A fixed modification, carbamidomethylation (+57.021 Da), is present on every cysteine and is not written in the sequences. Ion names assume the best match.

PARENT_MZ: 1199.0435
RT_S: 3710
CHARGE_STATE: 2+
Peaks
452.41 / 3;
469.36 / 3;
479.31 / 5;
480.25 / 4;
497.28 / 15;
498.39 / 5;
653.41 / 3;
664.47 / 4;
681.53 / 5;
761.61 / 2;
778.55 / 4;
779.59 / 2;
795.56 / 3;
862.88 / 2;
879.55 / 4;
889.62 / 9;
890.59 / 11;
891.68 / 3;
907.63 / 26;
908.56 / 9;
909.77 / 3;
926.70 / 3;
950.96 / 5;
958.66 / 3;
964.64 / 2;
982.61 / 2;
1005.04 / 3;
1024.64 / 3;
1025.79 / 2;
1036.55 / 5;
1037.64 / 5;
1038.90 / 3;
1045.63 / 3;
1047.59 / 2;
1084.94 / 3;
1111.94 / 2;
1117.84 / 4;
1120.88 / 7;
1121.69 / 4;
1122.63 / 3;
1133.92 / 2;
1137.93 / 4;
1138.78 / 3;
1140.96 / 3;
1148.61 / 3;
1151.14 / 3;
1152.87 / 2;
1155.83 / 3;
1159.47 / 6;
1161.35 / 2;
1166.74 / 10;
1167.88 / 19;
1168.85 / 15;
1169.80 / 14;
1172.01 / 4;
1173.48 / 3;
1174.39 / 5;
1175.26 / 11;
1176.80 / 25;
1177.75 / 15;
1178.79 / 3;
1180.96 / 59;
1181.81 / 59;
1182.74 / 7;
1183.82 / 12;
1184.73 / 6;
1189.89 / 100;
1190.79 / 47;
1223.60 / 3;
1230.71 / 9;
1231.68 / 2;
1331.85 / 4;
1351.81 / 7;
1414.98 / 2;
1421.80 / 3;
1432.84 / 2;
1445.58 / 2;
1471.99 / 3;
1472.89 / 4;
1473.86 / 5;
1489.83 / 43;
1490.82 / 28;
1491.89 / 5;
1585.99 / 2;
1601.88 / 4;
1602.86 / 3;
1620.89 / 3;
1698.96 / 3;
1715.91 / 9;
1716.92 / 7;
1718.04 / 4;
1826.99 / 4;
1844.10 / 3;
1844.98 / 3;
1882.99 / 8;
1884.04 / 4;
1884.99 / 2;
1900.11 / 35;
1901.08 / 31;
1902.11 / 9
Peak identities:
795.56  y6
958.66  y7 +Y
1045.63  y8 +S
1230.71  y10 +GQ
1331.85  y11 +T
1432.84  y12 +T
1489.83  y13 +G
1900.11  y17
497.28  b5
778.55  b8 +PSP
907.63  b9 +E
964.64  b10 +G
1166.74  b12 +TT
1351.81  b14 +GQ
1601.88  b16 +SY
1844.10  b18 +NQ
1882.99  y17-NH3
479.31  b5-H2O
761.61  b8-NH3
889.62  b9-H2O
890.59  b9-NH3
1047.59  b11-H2O
1148.61  b12-H2O
1421.80  b15-NH3
1826.99  b18-NH3
469.36  a5
653.41  a7
879.55  a9
1715.91  y15 or b17
1189.89  p-H2O^2+
498.39  b5 13C
779.59  b8 13C
891.68  b9-NH3 13C
908.56  b9 13C
1231.68  y10 13C
1490.82  y13 13C
1602.86  b16 13C
1844.98  b18 13C
1884.04  y17-NH3 13C
1901.08  y17 13C
Assignment: RPGGEPSPEGTTGQSYNQYSQR via the M+1 peak
Posterior probability: 40%
Not ruled out: RPGGEPSPEGTTGQSYNQYSQ(deam)R (confidence 20%); RPGGEPSPEGTTGQSYNQ(deam)YSQR (confidence 10%); RPGGEPSPEGTTGQ(deam)SYNQYSQR (confidence 10%)
Protein's organism: Homo sapiens | Observed mass: 2396.072 Da (M+1 peak)

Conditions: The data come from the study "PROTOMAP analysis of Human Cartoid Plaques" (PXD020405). Organism of origin: Homo sapiens. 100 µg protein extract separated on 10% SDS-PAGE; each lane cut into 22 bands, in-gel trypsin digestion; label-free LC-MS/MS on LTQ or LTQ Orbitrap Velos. Recorded for this sample: material: carotid atherosclerotic plaque tissue; clinical group: carotid atherosclerosis; method: SDS-PAGE in-gel tryptic digest, label-free LC-MS/MS; fraction: gel band 3. Proteolysis: trypsin. Fragmentation by CID. Fragment tolerance: 0.5 m/z.